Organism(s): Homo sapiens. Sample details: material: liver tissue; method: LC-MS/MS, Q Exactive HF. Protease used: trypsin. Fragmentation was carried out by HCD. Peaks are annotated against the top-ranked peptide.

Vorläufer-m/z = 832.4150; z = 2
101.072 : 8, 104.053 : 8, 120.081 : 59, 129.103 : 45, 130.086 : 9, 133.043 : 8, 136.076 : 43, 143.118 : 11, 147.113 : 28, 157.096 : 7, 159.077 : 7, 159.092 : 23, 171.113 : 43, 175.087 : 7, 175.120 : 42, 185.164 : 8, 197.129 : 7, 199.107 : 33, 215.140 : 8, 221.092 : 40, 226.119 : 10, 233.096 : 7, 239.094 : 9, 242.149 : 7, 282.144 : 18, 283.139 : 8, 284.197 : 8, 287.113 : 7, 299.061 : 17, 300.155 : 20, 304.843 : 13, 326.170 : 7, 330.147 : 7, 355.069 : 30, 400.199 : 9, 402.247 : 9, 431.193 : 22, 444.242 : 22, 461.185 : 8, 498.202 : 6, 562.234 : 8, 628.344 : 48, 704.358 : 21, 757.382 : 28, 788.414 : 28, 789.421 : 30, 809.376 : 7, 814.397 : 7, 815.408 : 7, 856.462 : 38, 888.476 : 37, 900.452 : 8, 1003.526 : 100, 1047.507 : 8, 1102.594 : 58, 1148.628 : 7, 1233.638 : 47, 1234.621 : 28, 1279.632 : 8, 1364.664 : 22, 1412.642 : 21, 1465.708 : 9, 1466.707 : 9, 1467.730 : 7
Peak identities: {"175.120": "y(1)", "402.247": "y(4)", "628.344": "y(6)", "757.382": "y(7)", "856.462": "y(8)", "1003.526": "y(9)", "1102.594": "y(10)", "1233.638": "y(11)", "1364.664": "y(12)", "1465.708": "y(13)", "199.107": "b(2)", "300.155": "b(3)", "431.193": "b(4)", "562.234": "b(5)", "282.144": "b(3)-H2O", "171.113": "a(2)", "233.096": "internal TM", "326.170": "internal VEP", "330.147": "internal PTM", "104.053": "imm. M", "120.081": "imm. F", "1466.707": "y(13) isotope"}
Best hit: TPTMMVFVEPEGGLR [confident]
Formula: C73H118N18O22S2; Intensity explained: 50%; Bond coverage: 10 of 14